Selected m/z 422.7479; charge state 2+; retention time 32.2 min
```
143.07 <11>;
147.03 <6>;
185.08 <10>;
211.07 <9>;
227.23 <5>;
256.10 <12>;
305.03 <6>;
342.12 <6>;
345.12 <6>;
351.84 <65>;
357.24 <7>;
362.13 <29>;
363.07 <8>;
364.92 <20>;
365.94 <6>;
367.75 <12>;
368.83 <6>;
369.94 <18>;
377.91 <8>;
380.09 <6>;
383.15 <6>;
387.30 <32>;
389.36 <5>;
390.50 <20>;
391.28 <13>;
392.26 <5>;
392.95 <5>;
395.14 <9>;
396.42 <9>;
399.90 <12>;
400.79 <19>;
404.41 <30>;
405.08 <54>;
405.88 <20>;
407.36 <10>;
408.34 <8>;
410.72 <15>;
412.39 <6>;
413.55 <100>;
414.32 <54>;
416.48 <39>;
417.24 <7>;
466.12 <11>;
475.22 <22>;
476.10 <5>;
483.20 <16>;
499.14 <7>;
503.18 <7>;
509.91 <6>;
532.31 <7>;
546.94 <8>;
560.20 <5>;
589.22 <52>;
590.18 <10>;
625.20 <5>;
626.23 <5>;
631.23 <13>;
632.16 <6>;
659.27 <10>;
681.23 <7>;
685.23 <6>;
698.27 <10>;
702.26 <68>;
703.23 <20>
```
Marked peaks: b2 = 143.07; y1 = 147.03; b3 = 256.10; a4 = 342.12; y3-NH3 = 345.12; y6++ = 351.84; y3 = 362.13; y3 M+1 = 363.07; y7++ = 387.30; precursor-H2O++ = 413.55; b5-NH3 = 466.12; y4 = 475.22; y4 M+1 = 476.10; b5 = 483.20; y5 = 589.22; y5 M+1 = 590.18; b7-NH3 = 681.23; y6-NH3 = 685.23; b7 = 698.27; y6 = 702.26; y6 M+1 = 703.23
Best candidate: AALNLSQK
Conf.: 99%
Elemental formula: C36H65N11O12; Error: -0.2 ppm; Share of listed intensity explained: 48%; Bond coverage: 6 of 7; Source protein: D-xylonate dehydratase YjhG (yjhG, P39358); Protein positions: 276-283; Measured neutral mass: 843.481 Da

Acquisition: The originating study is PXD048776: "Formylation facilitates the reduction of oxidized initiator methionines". Sample origin: Escherichia coli. Conditions of this sample: method: C18 nanoLC, Orbitrap Fusion Lumos, positive mode, DDA CID. Digestion protease: trypsin. Precursor fragmentation: CID. Low-resolution MS/MS; allow 0.5 m/z on fragment masses.